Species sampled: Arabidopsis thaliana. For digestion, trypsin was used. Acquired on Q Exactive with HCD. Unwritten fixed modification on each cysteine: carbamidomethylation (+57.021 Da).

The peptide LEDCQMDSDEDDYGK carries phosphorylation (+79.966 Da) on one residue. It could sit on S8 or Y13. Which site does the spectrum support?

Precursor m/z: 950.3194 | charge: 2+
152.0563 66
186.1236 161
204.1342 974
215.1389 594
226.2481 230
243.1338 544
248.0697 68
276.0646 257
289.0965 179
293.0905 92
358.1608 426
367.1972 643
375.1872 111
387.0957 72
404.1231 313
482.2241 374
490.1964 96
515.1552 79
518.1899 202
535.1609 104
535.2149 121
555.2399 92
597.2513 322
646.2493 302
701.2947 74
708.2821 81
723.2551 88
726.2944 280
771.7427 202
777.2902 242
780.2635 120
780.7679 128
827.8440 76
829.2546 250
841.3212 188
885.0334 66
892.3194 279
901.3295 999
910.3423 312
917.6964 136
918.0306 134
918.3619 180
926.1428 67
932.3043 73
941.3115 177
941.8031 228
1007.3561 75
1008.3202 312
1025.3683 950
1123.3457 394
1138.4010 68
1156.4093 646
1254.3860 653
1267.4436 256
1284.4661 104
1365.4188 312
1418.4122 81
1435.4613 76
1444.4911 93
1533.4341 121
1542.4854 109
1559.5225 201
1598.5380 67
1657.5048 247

Assigned site S8: LEDCQMDS[Phospho]DEDDYGK. S8, not Y13, is consistent with y3 at 367.1972, y4 at 482.2241 and y5 at 597.2513.

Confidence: near certain
Identified fragments:
y2 204.1342
y3 367.1972
y4 482.2241
y5 597.2513
y6 726.2944
y7 841.3212
y8 1008.3202
y9 1123.3457
y10 1254.3860
y12 1542.4854
y12++ 771.7427
y13 1657.5048
y13++ 829.2546
b2 243.1338
b3 358.1608
b4 518.1899
b5 646.2493
b6 777.2902
b7 892.3194
b11 1418.4122
b12 1533.4341
y2-H2O 186.1236
y6-H2O 708.2821
y8-H3PO4 910.3423
y9-H3PO4 1025.3683
y10-H3PO4 1156.4093
y11-H3PO4 1284.4661
y11-NH3 1365.4188
y12-H3PO4 1444.4911
y13-H3PO4 1559.5225
y13-H3PO4++ 780.2635
b12-H3PO4 1435.4613
b13-H3PO4 1598.5380
a2 215.1389
a4 490.1964
precursor-H3PO4++ 901.3295
precursor-H2O++ 941.3115
precursor-NH3++ 941.8031
internal-DC-CO 248.0697
internal-DC 276.0646
internal-CQ 289.0965
internal-DCQ 404.1231
internal-DCQM 535.1609
y13-H3PO4++ M+1 780.7679